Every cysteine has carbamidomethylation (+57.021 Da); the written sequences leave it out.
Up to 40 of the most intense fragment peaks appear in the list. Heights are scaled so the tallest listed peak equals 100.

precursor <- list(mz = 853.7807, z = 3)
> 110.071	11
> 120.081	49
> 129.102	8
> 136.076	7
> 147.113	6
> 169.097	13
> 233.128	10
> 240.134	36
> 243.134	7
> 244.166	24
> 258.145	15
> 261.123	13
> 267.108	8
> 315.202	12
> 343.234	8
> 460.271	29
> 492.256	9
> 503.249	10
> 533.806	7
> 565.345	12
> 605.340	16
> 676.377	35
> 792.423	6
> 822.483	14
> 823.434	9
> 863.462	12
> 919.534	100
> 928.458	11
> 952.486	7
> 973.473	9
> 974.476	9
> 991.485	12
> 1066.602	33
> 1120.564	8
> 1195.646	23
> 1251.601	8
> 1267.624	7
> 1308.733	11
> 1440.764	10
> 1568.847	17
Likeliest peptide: VSALNSFGQSPYLEFPGTVHLAPK
Est. probability: 90%
Mods: none; Molecular formula: C119H179N29O34; Error: +1.3 ppm; Explained intensity: 82%; Cleavages seen: 11 of 23; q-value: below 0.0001; Measured neutral mass: 2558.320 Da; Residues whose order the peaks leave open: V1-A3, L4-S10, P11-Y12, G17-V19, H20-L21
Interpreted peaks:
mz,ion
147.11,y1
244.17,y2
315.20,y3
565.35,y5
822.48,y8
919.53,y9
460.27,y9²⁺
1066.60,y10
533.81,y10²⁺
1195.65,y11
1308.73,y12
1568.85,y14
258.15,b3
991.49,b10
1251.60,b12
129.10,y1-H2O
169.10,b2-H2O
240.13,b3-H2O
973.47,b10-H2O
233.13,int PY-CO
243.13,int LE
261.12,int PY
492.26,int PGTVH
503.25,int PYLE
605.34,int PGTVHL
110.07,H immonium
120.08,F immonium
136.08,Y immonium
974.48,b10-H2O 13C

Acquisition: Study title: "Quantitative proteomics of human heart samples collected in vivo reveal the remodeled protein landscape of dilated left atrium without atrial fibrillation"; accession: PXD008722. The sample was obtained from Homo sapiens. Experimental condition: material: right atrium biopsy; clinical group: mitral valve regurgitation; fraction: 5. Cleavage enzyme: trypsin. Fragmentation: HCD; instrument: Q Exactive.